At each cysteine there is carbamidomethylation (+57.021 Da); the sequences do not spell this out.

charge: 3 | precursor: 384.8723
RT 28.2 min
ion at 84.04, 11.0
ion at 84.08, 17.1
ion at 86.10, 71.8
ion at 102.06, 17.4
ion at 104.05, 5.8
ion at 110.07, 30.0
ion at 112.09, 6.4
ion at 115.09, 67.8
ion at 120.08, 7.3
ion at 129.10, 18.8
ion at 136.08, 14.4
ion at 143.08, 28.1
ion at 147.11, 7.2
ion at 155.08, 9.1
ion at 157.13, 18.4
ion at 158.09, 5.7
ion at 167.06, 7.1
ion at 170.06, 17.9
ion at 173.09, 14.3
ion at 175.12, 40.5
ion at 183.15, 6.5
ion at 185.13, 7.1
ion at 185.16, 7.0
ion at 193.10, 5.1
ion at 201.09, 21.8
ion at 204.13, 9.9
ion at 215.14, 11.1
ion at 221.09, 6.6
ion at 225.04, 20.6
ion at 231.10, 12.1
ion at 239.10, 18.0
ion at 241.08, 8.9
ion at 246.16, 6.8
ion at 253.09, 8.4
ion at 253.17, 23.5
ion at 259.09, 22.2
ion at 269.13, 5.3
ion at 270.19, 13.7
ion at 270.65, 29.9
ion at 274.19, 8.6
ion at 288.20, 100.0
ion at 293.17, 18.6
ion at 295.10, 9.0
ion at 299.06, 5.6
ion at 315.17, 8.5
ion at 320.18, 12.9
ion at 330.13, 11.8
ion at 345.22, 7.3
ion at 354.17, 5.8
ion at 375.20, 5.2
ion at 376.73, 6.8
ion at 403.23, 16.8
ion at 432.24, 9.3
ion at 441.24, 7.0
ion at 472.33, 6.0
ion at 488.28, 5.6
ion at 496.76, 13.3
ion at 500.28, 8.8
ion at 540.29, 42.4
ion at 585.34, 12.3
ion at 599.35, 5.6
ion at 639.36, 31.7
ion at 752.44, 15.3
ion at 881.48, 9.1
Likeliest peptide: AAEEIVHDLR
Chance of being right: 99%
Competing matches: none in contention
Molecular formula: C49H81N15O17; Calculated mass: 1151.5935 Da; Share of listed intensity explained: 66%; From protein: Adenylate cyclase (FRAAL0057, Q0RUJ9); Organism: Frankia alni; Neutral mass: 1151.595 Da; Order not fixed by the main ion series: none
Assignments:
ion at 84.04, 11.0 (imm E-H2O)
ion at 84.08, 17.1 (?)
ion at 86.10, 71.8 (imm L/I)
ion at 102.06, 17.4 (imm E)
ion at 104.05, 5.8 (?)
ion at 110.07, 30.0 (imm H)
ion at 112.09, 6.4 (imm R-NH3)
ion at 115.09, 67.8 (a2)
ion at 120.08, 7.3 (?)
ion at 129.10, 18.8 (?)
ion at 136.08, 14.4 (?)
ion at 143.08, 28.1 (b2)
ion at 147.11, 7.2 (?)
ion at 155.08, 9.1 (?)
ion at 157.13, 18.4 (?)
ion at 158.09, 5.7 (y1-NH3)
ion at 167.06, 7.1 (?)
ion at 170.06, 17.9 (?)
ion at 173.09, 14.3 (int. AE-CO)
ion at 175.12, 40.5 (y1)
ion at 183.15, 6.5 (?)
ion at 185.13, 7.1 (?)
ion at 185.16, 7.0 (?)
ion at 193.10, 5.1 (?)
ion at 201.09, 21.8 (int. AE)
ion at 204.13, 9.9 (?)
ion at 215.14, 11.1 (?)
ion at 221.09, 6.6 (?)
ion at 225.04, 20.6 (?)
ion at 231.10, 12.1 (int. EE-CO)
ion at 239.10, 18.0 (?)
ion at 241.08, 8.9 (int. EE-H2O)
ion at 246.16, 6.8 (?)
ion at 253.09, 8.4 (int. HD)
ion at 253.17, 23.5 (?)
ion at 259.09, 22.2 (int. EE)
ion at 269.13, 5.3 (?)
ion at 270.19, 13.7 (y2-H2O)
ion at 270.65, 29.9 (y4 2+)
ion at 274.19, 8.6 (?)
ion at 288.20, 100.0 (y2)
ion at 293.17, 18.6 (?)
ion at 295.10, 9.0 (?)
ion at 299.06, 5.6 (?)
ion at 315.17, 8.5 (?)
ion at 320.18, 12.9 (y5 2+)
ion at 330.13, 11.8 (int. AEE)
ion at 345.22, 7.3 (?)
ion at 354.17, 5.8 (?)
ion at 375.20, 5.2 (?)
ion at 376.73, 6.8 (y6 2+)
ion at 403.23, 16.8 (y3)
ion at 432.24, 9.3 (y7-H2O 2+)
ion at 441.24, 7.0 (y7 2+)
ion at 472.33, 6.0 (?)
ion at 488.28, 5.6 (?)
ion at 496.76, 13.3 (y8-H2O 2+)
ion at 500.28, 8.8 (?)
ion at 540.29, 42.4 (y4)
ion at 585.34, 12.3 (?)
ion at 599.35, 5.6 (?)
ion at 639.36, 31.7 (y5)
ion at 752.44, 15.3 (y6)
ion at 881.48, 9.1 (y7)

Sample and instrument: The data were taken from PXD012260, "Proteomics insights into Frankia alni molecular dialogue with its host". The sample is from Frankia alni ACN14a. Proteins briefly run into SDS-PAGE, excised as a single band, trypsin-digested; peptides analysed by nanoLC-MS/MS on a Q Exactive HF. Sample details: strain: ACN14a. Cleaved with trypsin.